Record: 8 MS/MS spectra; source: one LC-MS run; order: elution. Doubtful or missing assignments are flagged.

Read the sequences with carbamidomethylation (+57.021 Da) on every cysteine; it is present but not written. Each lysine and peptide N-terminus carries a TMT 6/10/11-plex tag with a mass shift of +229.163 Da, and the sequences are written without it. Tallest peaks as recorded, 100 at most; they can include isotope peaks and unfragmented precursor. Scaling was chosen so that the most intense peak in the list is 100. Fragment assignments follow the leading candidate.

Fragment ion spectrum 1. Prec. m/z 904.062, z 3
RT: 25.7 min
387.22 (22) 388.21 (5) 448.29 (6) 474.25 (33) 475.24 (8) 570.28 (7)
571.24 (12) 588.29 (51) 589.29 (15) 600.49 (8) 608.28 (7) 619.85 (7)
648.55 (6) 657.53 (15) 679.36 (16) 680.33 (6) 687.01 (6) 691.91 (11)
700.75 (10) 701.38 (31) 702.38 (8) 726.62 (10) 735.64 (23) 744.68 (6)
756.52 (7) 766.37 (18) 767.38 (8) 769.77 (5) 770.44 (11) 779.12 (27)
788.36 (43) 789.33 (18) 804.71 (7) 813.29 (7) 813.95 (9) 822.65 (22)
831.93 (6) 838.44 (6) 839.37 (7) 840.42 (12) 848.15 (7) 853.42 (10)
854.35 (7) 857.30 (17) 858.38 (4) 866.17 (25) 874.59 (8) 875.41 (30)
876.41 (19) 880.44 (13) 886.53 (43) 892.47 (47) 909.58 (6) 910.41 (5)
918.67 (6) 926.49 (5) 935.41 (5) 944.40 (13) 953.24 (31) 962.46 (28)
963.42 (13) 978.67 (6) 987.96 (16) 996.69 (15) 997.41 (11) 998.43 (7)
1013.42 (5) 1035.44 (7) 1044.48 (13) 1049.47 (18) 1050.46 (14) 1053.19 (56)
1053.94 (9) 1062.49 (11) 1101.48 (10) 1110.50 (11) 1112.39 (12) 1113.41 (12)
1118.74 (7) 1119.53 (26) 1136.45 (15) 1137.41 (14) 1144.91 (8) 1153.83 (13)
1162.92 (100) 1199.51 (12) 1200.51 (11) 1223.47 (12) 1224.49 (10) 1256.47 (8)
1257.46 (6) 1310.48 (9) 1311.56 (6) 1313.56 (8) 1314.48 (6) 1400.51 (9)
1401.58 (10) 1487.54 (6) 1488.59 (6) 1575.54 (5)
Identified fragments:
  387.22 y3 +PDR
  474.25 y4 +S
  588.29 y5 +N
  701.38 y6 +I
  788.36 y7 +S
  875.41 y8 +S
  962.46 y9 +S
  1049.47 y10 +S
  1136.45 y11 +S
  1223.47 y12 +S
  1310.48 y13 +S
  756.52 y16 2+ +GGS
  857.30 y18 2+ +DS
  448.29 b2 +AF
  608.28 b3 +C
  679.36 b4 +A
  766.37 b5 +S
  853.42 b6 +S
  997.41 b8 +GS
  1112.39 b9 +D
  1199.51 b10 +S
  1256.47 b11 +G
  1313.56 b12 +G
  1400.51 b13 +S
  700.75 b13 2+
  1487.54 b14 +S
  1162.92 b23 2+
  570.28 y5-H2O
  571.24 y5-NH3
  770.44 y7-H2O
  944.40 y9-H2O
  892.47 b7-H2O
  691.91 b13-H2O 2+
  953.24 b19-H2O 2+
  1053.19 b21-H2O 2+
  388.21 y3 isotope
  475.24 y4 isotope
  589.29 y5 isotope
  680.33 b4 isotope
  702.38 y6 isotope
  767.38 b5 isotope
  789.33 y7 isotope
  854.35 b6 isotope
  876.41 y8 isotope
  963.42 y9 isotope
  998.43 b8 isotope
  1050.46 y10 isotope
  1137.41 y11 isotope
  1200.51 b10 isotope
  1224.49 y12 isotope
  1257.46 b11 isotope
  1311.56 y13 isotope
  1314.48 b12 isotope
  1488.59 b14 isotope
Ranking:
1. AFCASSGSDSGGSSSSSSSSINSPDR, confident, 99%
Mods: only the fixed ones
Theoretical neutral mass: 2709.1623 Da
Bond coverage: 21 of 25
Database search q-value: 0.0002
Taxon: Homo sapiens

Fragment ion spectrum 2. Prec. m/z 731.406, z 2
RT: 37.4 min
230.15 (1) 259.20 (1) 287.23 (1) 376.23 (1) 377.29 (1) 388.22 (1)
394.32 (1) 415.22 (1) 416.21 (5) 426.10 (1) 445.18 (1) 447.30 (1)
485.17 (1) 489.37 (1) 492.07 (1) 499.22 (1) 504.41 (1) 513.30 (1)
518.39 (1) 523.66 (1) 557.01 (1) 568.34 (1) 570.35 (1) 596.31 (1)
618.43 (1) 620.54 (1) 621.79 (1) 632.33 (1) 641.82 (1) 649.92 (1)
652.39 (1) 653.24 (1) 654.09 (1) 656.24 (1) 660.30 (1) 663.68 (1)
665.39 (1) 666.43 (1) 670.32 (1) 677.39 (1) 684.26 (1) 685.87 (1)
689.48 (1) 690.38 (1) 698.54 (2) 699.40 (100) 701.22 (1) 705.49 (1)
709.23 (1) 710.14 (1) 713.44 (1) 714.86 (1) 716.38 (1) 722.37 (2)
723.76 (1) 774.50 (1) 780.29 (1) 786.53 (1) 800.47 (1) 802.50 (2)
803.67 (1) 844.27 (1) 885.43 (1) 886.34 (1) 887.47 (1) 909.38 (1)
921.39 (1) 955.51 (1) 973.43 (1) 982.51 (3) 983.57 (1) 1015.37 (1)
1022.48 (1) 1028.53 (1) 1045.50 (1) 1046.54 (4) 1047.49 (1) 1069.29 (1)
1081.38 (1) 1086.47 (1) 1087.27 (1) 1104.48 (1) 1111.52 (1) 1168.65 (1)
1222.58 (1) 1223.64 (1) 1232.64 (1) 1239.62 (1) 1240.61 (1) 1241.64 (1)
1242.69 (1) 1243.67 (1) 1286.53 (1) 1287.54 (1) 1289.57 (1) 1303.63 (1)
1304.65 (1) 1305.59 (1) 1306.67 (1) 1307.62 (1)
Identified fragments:
  1046.54 y7
  416.21 b2 +GE
  1047.49 y7 isotope
Ranking:
1. GEPM(ox)PSELK, probable, 90%
Mods: oxidation on M4
Theoretical neutral mass: 1460.7951 Da
Bond coverage: 1 of 8
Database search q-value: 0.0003
Taxon: Homo sapiens

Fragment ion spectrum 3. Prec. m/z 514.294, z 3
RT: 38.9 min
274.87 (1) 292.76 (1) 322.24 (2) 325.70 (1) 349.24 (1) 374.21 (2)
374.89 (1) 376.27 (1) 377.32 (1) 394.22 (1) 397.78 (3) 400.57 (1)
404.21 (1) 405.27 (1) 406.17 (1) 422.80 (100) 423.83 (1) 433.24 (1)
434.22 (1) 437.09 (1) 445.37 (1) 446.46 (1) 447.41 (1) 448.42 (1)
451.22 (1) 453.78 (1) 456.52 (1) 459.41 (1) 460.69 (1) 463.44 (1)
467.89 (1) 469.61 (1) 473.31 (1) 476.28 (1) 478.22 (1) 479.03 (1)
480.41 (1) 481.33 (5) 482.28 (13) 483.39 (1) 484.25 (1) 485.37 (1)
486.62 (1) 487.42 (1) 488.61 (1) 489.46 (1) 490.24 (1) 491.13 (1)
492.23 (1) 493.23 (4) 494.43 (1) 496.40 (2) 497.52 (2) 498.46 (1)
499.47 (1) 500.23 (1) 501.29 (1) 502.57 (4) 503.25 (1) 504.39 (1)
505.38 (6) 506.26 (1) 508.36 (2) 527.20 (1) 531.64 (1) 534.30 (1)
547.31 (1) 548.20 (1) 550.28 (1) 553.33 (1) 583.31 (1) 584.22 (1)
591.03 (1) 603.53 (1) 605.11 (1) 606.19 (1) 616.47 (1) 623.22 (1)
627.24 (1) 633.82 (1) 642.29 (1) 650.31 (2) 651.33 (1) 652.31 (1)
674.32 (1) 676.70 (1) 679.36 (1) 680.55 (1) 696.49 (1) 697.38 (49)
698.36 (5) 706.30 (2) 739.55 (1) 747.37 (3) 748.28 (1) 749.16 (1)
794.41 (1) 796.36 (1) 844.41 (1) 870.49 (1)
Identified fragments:
  650.31 y6
  747.37 y7 +P
  422.80 y8 2+ +P
  697.38 b4
  397.78 b5 2+ +P
  651.33 y6 isotope
  698.36 b4 isotope
  748.28 y7 isotope
Ranking:
1. QEPLPPPPPPSR, probable, 90%
Mods: only the fixed ones
Theoretical neutral mass: 1539.8612 Da
Bond coverage: 3 of 11
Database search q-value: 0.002
Taxon: Homo sapiens

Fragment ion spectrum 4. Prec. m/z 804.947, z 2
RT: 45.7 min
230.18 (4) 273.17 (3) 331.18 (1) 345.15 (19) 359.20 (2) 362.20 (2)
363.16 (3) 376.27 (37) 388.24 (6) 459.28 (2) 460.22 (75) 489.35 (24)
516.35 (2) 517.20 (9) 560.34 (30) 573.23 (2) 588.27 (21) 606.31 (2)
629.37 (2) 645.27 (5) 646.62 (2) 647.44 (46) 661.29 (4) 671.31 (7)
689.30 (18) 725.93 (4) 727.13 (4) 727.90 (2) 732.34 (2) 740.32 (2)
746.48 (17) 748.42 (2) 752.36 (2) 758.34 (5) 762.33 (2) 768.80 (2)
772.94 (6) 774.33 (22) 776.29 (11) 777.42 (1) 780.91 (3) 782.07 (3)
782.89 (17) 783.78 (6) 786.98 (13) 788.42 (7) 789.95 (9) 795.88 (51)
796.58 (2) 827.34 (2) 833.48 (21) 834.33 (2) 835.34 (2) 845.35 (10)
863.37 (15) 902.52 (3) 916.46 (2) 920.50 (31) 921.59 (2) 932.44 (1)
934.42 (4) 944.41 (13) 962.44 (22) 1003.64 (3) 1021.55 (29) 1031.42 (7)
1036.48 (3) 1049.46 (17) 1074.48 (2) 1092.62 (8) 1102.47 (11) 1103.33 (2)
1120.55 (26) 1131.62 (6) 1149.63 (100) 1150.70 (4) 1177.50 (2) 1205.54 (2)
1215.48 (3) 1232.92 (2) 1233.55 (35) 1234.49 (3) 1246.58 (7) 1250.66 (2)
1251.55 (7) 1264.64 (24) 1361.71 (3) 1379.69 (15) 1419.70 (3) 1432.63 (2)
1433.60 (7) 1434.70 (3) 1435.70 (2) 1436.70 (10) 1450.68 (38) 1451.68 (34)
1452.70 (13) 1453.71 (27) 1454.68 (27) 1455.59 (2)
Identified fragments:
  376.27 y1 +K
  489.35 y2 +L
  560.34 y3 +A
  647.44 y4 +S
  746.48 y5 +V
  833.48 y6 +S
  920.50 y7 +S
  1021.55 y8 +T
  1092.62 y9 +A
  1149.63 y10 +G
  1264.64 y11 +D
  345.15 b1 +D
  460.22 b2 +D
  517.20 b3 +G
  588.27 b4 +A
  689.30 b5 +T
  776.29 b6 +S
  863.37 b7 +S
  962.44 b8 +V
  1049.46 b9 +S
  1120.55 b10 +A
  1233.55 b11 +L
  359.20 y1-NH3
  629.37 y4-H2O
  902.52 y7-H2O
  1003.64 y8-H2O
  1131.62 y10-H2O
  1246.58 y11-H2O
  671.31 b5-H2O
  758.34 b6-H2O
  845.35 b7-H2O
  944.41 b8-H2O
  1031.42 b9-H2O
  1102.47 b10-H2O
  1215.48 b11-H2O
  661.29 a5
  934.42 a8
  1205.54 a11
  795.88 p-H2O 2+
  777.42 b6 isotope
  834.33 y6 isotope
  921.59 y7 isotope
  1103.33 b10-H2O isotope
  1150.70 y10 isotope
  1234.49 b11 isotope
Ranking:
1. DDGATSSVSALK, confident, 99%
Mods: only the fixed ones
Theoretical neutral mass: 1607.8772 Da
Bond coverage: 11 of 11
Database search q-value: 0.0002
Taxon: Homo sapiens

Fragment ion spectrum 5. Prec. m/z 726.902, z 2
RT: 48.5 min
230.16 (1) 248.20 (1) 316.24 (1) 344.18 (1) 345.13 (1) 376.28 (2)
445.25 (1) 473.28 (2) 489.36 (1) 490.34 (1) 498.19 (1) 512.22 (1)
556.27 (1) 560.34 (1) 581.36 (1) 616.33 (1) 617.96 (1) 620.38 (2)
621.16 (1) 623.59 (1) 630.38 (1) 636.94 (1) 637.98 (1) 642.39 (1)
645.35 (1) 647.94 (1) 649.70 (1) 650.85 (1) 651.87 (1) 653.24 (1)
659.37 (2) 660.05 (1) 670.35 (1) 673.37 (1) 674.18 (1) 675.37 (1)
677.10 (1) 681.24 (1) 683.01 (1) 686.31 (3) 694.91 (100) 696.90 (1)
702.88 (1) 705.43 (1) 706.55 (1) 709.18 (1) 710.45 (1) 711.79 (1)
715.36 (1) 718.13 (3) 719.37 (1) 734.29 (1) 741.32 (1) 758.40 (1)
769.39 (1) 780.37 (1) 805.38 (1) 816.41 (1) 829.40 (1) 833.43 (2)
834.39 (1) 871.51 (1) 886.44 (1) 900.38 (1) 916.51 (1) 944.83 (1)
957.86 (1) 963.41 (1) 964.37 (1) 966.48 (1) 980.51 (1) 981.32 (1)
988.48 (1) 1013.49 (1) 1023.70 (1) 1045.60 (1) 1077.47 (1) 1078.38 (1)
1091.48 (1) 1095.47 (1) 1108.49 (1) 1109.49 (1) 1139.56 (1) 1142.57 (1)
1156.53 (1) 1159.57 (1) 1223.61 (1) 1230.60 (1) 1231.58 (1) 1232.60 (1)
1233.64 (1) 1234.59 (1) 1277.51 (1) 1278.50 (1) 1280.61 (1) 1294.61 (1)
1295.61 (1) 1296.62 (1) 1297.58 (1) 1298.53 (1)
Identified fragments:
  620.38 y3 +MLK
  718.13 p-H2O 2+
Ranking:
1. NEM(ox)NVMLK, likely, 80%
2. QDM(ox)ACLLK, unlikely, 5%
More than one sequence is compatible with the scan.

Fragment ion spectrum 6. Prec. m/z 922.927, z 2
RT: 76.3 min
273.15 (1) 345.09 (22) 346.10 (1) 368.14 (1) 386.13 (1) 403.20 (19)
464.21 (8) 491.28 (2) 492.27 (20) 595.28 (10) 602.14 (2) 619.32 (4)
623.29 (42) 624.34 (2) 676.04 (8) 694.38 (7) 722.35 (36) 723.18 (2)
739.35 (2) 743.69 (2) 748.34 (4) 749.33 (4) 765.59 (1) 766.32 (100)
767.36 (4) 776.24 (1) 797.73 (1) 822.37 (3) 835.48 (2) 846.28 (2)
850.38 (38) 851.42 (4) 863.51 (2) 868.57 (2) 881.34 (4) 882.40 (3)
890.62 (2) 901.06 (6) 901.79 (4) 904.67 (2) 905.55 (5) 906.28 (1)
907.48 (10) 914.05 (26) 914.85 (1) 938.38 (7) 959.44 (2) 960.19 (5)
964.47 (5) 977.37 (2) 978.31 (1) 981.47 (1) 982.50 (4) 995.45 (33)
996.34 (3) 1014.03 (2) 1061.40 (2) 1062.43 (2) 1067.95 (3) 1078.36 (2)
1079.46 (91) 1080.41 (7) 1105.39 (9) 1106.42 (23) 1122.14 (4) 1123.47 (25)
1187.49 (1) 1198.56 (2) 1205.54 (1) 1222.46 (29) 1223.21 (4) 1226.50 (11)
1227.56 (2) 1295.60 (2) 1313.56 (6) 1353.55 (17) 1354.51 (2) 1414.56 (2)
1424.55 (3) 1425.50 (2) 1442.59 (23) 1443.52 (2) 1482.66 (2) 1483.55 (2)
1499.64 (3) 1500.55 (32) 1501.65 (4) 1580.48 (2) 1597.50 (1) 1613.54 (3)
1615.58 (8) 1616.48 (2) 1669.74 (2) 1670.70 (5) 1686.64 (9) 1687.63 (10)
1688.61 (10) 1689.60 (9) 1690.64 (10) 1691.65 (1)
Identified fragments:
  403.20 y4
  619.32 y6 +SE
  766.32 y7 +F
  881.34 y8 +D
  938.38 y9 +G
  995.45 y10 +G
  1123.47 y11 +Q
  1222.46 y12 +V
  1353.55 y13 +M
  1500.55 y14 +F
  345.09 b1 +D
  492.27 b2 +F
  623.29 b3 +M
  722.35 b4 +V
  850.38 b5 +Q
  907.48 b6 +G
  964.47 b7 +G
  1079.46 b8 +D
  1226.50 b9 +F
  1313.56 b10 +S
  1442.59 b11 +E
  1499.64 b12 +G
  1613.54 b13 +N
  1670.70 b14 +G
  602.14 y6-NH3
  748.34 y7-H2O
  749.33 y7-NH3
  1105.39 y11-H2O
  1106.42 y11-NH3
  1483.55 y14-NH3
  1061.40 b8-H2O
  1062.43 b8-NH3
  1295.60 b10-H2O
  1424.55 b11-H2O
  464.21 a2
  595.28 a3
  694.38 a4
  822.37 a5
  1198.56 a9
  914.05 p-H2O 2+
  624.34 b3 isotope
  723.18 b4 isotope
  767.36 y7 isotope
  851.42 b5 isotope
  996.34 y10 isotope
  1080.41 b8 isotope
  1227.56 b9 isotope
  1354.51 y13 isotope
  1443.52 b11 isotope
  1501.65 y14 isotope
Ranking:
1. DFMVQGGDFSEGNGR, confident, 99%
Mods: only the fixed ones
Theoretical neutral mass: 1843.8362 Da
Bond coverage: 14 of 14
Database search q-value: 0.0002
Taxon: Homo sapiens

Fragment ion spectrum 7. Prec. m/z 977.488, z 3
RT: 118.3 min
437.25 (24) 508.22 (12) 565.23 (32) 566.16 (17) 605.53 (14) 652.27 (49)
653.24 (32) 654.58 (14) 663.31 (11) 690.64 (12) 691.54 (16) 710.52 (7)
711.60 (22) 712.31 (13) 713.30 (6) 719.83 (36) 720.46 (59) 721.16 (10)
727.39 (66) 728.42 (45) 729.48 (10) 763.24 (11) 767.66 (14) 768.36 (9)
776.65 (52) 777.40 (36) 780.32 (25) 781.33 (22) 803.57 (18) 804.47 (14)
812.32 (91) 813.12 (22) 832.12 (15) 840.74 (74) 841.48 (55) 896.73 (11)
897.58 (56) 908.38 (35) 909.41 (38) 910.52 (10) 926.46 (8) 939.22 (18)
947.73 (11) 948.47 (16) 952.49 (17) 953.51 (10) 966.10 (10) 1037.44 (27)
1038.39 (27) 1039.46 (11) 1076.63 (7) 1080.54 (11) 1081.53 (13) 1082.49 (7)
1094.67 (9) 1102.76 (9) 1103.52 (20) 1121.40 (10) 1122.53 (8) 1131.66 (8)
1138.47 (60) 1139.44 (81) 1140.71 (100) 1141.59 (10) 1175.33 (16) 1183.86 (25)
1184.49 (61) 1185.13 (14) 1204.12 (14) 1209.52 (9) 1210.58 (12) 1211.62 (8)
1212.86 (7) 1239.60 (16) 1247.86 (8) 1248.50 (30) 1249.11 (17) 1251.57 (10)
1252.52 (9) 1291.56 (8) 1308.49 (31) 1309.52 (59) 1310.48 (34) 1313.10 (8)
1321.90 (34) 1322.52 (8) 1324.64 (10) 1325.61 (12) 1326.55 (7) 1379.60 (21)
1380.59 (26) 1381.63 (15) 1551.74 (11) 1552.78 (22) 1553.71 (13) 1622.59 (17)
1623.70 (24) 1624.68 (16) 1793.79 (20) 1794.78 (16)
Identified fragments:
  437.25 y3 +FDR
  508.22 y4 +A
  565.23 y5 +G
  652.27 y6 +S
  780.32 y7 +Q
  908.38 y8 +Q
  1037.44 y9 +E
  1138.47 y10 +T
  1251.57 y11 +I
  1308.49 y12 +G
  1379.60 y13 +A
  690.64 y13 2+
  1102.76 y21 2+
  727.39 b5
  952.49 b7 +PQ
  1080.54 b8 +Q
  1209.52 b9 +E
  1324.64 b10 +D
  719.83 b12 2+ +GG
  1551.74 b13 +L
  776.65 b13 2+
  812.32 b14 2+ +A
  840.74 b15 2+ +G
  947.73 b17 2+ +IT
  1183.86 b21 2+
  1247.86 b23 2+ +GA
  1121.40 y10-NH3
  1291.56 y12-NH3
  953.51 b7 isotope
  1122.53 y10-NH3 isotope
  1252.52 y11 isotope
Ranking:
1. VLNGNPQQEDGGLAGITEQQSGAFDR, confident, 99%
Mods: only the fixed ones
Theoretical neutral mass: 2929.4369 Da
Bond coverage: 17 of 25
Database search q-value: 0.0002
Taxon: Homo sapiens

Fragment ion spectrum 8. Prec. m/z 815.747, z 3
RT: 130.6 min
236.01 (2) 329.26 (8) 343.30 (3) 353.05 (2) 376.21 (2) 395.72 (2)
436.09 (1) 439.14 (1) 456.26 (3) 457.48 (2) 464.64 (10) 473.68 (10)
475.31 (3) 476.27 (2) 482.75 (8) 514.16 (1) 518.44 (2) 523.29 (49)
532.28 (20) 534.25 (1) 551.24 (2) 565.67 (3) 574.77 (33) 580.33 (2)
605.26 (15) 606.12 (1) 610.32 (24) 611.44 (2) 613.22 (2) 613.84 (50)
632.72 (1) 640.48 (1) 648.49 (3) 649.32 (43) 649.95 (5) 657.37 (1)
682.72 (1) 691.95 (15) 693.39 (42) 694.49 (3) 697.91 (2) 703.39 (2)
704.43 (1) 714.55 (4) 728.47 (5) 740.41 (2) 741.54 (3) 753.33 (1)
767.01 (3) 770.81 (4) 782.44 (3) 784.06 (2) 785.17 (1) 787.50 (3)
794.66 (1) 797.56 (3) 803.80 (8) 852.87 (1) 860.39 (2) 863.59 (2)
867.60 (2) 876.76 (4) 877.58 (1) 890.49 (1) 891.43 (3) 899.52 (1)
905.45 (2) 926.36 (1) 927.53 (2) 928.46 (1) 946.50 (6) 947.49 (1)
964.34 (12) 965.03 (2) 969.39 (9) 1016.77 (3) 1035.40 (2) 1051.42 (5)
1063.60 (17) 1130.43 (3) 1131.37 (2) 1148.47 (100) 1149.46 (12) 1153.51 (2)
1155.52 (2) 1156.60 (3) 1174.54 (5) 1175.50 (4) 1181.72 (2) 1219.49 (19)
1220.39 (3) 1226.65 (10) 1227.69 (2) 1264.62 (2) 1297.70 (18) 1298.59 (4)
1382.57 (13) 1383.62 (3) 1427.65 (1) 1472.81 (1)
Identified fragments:
  551.24 y4
  964.34 y8
  1051.42 y9 +S
  1148.47 y10 +P
  574.77 y10 2+
  1219.49 y11 +A
  610.32 y11 2+
  1382.57 y12 +Y
  691.95 y12 2+
  876.76 y16 2+
  329.26 b1 +V
  523.29 b3 +PP
  693.39 b5 +GL
  1063.60 b9
  532.28 b9 2+
  1226.65 b10 +Y
  613.84 b10 2+
  1297.70 b11 +A
  649.32 b11 2+
  1130.43 y10-H2O
  565.67 y10-H2O 2+
  605.26 b10-H2O 2+ or b10-NH3 2+
  694.49 b5 isotope
  1131.37 y10-H2O isotope
  1149.46 y10 isotope
  1220.39 y11 isotope
  1227.69 b10 isotope
  1298.59 b11 isotope
  1383.62 y12 isotope
Ranking:
1. VPPGLPSSVYAPSPNSDDFNR, confident, 99%
Mods: only the fixed ones
Theoretical neutral mass: 2444.2175 Da
Bond coverage: 9 of 20
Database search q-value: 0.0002
Taxon: Homo sapiens

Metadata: The biological source of the sample is Homo sapiens. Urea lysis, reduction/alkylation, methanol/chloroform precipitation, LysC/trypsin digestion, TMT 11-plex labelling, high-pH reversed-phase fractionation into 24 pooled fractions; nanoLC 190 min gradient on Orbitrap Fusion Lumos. Experimental condition: run type: fraction series; strain: Jurkat; material: cells; health: T-cell acute lymphoblastic leukemia cell line; time: 4 hours; tmt channels: vehicle (DMSO) x3, ALV1 1 µM, ALV2 1 µM; fraction: 5. The enzyme used for digestion was trypsin. MS instrument: Orbitrap Fusion Lumos | fragmentation: CID. Fragment m/z values are accurate only to about 0.5.